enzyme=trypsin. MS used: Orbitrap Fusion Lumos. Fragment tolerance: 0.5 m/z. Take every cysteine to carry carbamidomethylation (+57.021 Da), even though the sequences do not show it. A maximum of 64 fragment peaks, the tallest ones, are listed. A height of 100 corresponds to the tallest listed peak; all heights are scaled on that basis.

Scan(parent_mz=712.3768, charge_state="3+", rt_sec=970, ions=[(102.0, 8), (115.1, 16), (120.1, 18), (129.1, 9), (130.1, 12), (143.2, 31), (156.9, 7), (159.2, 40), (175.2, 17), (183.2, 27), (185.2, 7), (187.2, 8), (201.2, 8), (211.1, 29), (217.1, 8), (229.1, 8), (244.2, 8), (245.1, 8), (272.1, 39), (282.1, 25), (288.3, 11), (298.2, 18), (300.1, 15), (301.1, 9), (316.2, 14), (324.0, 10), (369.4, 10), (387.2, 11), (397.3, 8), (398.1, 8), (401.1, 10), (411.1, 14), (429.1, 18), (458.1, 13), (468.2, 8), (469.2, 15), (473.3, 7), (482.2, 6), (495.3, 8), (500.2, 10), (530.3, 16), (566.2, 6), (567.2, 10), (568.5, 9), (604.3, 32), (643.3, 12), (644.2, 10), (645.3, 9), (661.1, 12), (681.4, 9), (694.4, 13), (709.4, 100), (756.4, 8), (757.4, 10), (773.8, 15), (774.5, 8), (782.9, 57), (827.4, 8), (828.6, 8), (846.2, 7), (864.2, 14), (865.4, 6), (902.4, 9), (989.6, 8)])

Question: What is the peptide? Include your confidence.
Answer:
1) AAEWLFPLAFSKEDELLR | 0.99

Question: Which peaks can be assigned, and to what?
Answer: 115.1 (a2), 120.1 (Imm-F), 143.2 (b2), 159.2 (Imm-W), 175.2 (y1), 201.2 (y3^2), 244.2 (a3), 272.1 (b3), 288.3 (y2), 401.1 (y3), 458.1 (b4), 473.3 (y12^3), 495.3 (y8^2), 500.2 (b9^2), 530.3 (y4), 604.3 (y10^2), 661.1 (y11^2), 681.4 (b12^2), 709.4 (y12^2), 756.4 (y6-18), 757.4 (y6-17), 774.5 (y6), 782.9 (y13^2), 902.4 (y7), 989.6 (y8)

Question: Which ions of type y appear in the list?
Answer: y1, y2, y3, y4, y6, y7, y8, y10, y11, y12 and y13.

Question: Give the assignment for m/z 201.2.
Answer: The peak at m/z 201.2 is y3^2: the last 3 residues (LLR), charge 2+.

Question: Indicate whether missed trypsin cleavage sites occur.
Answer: Yes, 1; the enzyme did not cut after K12.